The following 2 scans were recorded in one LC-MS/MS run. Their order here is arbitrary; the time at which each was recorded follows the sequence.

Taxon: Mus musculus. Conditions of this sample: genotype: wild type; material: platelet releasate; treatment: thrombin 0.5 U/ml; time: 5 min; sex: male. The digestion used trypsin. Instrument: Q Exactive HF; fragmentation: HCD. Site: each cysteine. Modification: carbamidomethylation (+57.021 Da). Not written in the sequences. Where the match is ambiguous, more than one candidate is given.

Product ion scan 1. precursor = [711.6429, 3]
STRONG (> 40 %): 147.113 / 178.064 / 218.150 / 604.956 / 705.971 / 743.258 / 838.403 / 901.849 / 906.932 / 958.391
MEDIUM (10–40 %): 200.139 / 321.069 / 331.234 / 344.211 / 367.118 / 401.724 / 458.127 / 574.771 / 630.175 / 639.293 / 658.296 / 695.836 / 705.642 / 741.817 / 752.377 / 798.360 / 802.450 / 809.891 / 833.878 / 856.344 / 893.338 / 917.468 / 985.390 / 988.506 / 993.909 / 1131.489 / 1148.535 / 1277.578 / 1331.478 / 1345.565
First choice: CCHGDLLECADDRAELAK
P(correct): 99%
Annotation: [(147.113, "y1"), (200.139, "y2-H2O"), (218.150, "y2"), (321.069, "b2"), (331.234, "y3"), (344.211, "y6^2"), (401.724, "y7^2"), (458.127, "b3"), (574.771, "y10^2"), (604.956, "y16^3"), (630.175, "b5"), (639.293, "y11^2"), (658.296, "y17^3"), (695.836, "y12^2"), (705.642, "prec-H2O^3"), (705.971, "prec-NH3^3"), (743.258, "b6"), (752.377, "y13^2"), (802.450, "y7"), (809.891, "y14^2"), (838.403, "y15^2"), (856.344, "b7"), (893.338, "b15-NH3^2"), (901.849, "b15^2"), (906.932, "y16^2"), (917.468, "y8"), (958.391, "b16^2"), (985.390, "b8"), (988.506, "y9"), (993.909, "b17^2"), (1148.535, "y10"), (1277.578, "y11"), (1331.478, "b11")]
Eluted at 42.6 min

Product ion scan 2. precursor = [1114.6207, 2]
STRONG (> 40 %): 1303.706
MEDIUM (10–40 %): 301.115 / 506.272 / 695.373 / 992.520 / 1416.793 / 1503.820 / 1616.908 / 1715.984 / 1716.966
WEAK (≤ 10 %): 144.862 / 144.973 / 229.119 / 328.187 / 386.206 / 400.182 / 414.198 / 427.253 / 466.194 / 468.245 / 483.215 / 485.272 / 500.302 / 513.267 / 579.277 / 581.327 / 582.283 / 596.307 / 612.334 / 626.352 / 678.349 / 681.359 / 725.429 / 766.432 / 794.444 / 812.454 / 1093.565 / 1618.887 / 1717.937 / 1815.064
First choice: GQDLVVLSLPITPEFIPSFR
P(correct): 99%
Annotation: [(229.119, "int(DL)"), (301.115, "b3"), (328.187, "int(DLV)"), (386.206, "a4"), (414.198, "b4"), (427.253, "int(DLVV)"), (485.272, "a5"), (506.272, "y4"), (513.267, "b5"), (612.334, "b6"), (725.429, "b7"), (766.432, "y6"), (794.444, "b8-H2O"), (812.454, "b8"), (992.520, "y8"), (1093.565, "y9"), (1303.706, "y11"), (1416.793, "y12"), (1503.820, "y13"), (1616.908, "y14"), (1715.984, "y15")]
Eluted at 64.6 min